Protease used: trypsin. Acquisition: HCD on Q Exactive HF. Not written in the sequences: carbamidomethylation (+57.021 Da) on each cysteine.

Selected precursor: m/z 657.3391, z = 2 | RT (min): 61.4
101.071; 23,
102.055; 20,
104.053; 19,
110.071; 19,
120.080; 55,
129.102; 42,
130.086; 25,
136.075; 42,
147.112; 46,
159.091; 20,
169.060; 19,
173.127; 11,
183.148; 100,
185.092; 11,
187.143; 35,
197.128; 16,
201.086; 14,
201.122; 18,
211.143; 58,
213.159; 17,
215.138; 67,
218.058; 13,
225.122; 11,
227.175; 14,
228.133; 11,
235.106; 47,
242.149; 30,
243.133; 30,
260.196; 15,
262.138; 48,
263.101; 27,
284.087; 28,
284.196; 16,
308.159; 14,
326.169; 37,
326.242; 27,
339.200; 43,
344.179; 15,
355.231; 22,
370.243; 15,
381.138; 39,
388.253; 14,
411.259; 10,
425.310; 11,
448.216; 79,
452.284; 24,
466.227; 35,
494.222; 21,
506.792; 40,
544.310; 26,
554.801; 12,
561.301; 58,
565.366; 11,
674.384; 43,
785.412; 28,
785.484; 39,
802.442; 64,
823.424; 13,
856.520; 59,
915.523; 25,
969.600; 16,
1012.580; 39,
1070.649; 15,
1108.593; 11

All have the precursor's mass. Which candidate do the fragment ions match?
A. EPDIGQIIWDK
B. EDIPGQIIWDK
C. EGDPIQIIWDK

C
Matching the b and y ions to the spectrum gives 6 for A, 6 for B and 9 for C.

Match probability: 99%
Peak assignments: 448.216 is y3 | 802.442 is y6 | 561.301 is y4 | 262.138 is y2 | 147.112 is y1 | 674.384 is y5 | 339.200 is PIQ internal | 129.102 is y1-H2O | 506.792 is y8++ | 381.138 is b4-H2O | 1012.580 is y8 | 326.169 is DPI internal | 284.087 is b3-H2O | 785.412 is y6-NH3 | 130.086 is y1-NH3 | 915.523 is y7 | 452.284 is PIQI internal | 101.071 is imm. Q | 355.231 is IQI internal | 494.222 is b5-H2O | 159.091 is imm. W | 102.055 is a1 | 169.060 is b2-H2O | 565.366 is PIQII internal